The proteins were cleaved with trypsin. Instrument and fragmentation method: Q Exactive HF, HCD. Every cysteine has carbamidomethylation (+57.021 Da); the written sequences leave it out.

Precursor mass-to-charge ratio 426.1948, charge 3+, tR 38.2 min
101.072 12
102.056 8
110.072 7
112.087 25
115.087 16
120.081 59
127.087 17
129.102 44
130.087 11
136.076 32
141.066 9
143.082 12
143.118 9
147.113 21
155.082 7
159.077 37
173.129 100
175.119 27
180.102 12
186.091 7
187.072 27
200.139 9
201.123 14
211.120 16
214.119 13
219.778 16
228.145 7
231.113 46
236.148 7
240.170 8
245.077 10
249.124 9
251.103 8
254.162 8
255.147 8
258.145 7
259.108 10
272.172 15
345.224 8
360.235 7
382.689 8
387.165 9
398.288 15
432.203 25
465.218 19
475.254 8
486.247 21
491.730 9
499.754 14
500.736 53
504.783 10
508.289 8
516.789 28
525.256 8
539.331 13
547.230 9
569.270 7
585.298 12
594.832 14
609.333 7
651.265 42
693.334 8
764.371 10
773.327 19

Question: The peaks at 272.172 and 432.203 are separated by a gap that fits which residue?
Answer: The peaks are 160.031 apart, matching cysteine (C) with carbamidomethylation with residue mass 160.031.

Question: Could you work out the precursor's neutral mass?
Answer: Result 1275.563 Da; calc: (m/z − 1.00728) × 3.

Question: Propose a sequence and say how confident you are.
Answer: EFARPEDCPR (99%)

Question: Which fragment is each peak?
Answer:
120.08 imm. F
500.74 y8++
175.12 y1+
112.09 imm. R-NH3
432.20 y3+
486.25 b4-H2O+
773.33 y6+
465.22 y7++
272.17 y2+
259.11 b2-H2O+
249.12 a2+
491.73 y8-H2O++
387.17 y6++
547.23 y4+
102.06 a1+
255.15 y2-NH3+
254.16 y2-H2O+